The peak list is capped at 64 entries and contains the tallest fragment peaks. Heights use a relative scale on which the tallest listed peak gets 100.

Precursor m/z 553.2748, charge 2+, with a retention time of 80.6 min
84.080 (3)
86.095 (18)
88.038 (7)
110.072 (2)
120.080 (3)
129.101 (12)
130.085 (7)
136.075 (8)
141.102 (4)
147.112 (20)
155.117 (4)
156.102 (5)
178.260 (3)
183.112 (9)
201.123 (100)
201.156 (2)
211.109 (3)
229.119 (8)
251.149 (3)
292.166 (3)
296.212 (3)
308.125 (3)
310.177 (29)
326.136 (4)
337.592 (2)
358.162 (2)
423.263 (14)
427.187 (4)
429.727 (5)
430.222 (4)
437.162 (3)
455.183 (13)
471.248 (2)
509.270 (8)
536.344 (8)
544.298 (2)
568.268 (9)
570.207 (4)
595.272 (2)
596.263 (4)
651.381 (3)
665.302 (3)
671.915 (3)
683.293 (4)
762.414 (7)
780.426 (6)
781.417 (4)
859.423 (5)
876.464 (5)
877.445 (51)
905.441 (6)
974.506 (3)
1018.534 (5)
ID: DIN[Ammonia-loss]EDILYK
Probability: 90%
Chemical formula: C50H76N10O18 | Theoretical neutral mass: 1104.5339 Da | Intensity explained: 78% | Order not shown by the fragments: D1-I2
What each peak is:
84.080 (3) "?"
86.095 (18) "immonium L/I"
88.038 (7) "a1"
110.072 (2) "?"
120.080 (3) "?"
129.101 (12) "y1-H2O"
130.085 (7) "y1-NH3"
136.075 (8) "immonium Y"
141.102 (4) "?"
147.112 (20) "y1"
155.117 (4) "?"
156.102 (5) "?"
178.260 (3) "?"
183.112 (9) "?"
201.123 (100) "a2"
201.156 (2) "?"
211.109 (3) "b2-H2O"
229.119 (8) "b2"
251.149 (3) "?"
292.166 (3) "y2-H2O"
296.212 (3) "?"
308.125 (3) "b3-H2O"
310.177 (29) "y2"
326.136 (4) "b3"
337.592 (2) "?"
358.162 (2) "int EDI"
423.263 (14) "y3"
427.187 (4) "a4"
429.727 (5) "?"
430.222 (4) "y7-H2O++"
437.162 (3) "b4-H2O"
455.183 (13) "b4"
471.248 (2) "int EDIL"
509.270 (8) "?"
536.344 (8) "y4"
544.298 (2) "?"
568.268 (9) "?"
570.207 (4) "b5"
595.272 (2) "?"
596.263 (4) "?"
651.381 (3) "y5"
665.302 (3) "?"
671.915 (3) "?"
683.293 (4) "b6"
762.414 (7) "y6-H2O"
780.426 (6) "y6"
781.417 (4) "?"
859.423 (5) "y7-H2O"
876.464 (5) "?"
877.445 (51) "y7"
905.441 (6) "?"
974.506 (3) "?"
1018.534 (5) "?"

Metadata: Recorded for this sample: organism: Saccharomyces cerevisiae. Proteins were digested with trypsin. Fragmentation = HCD.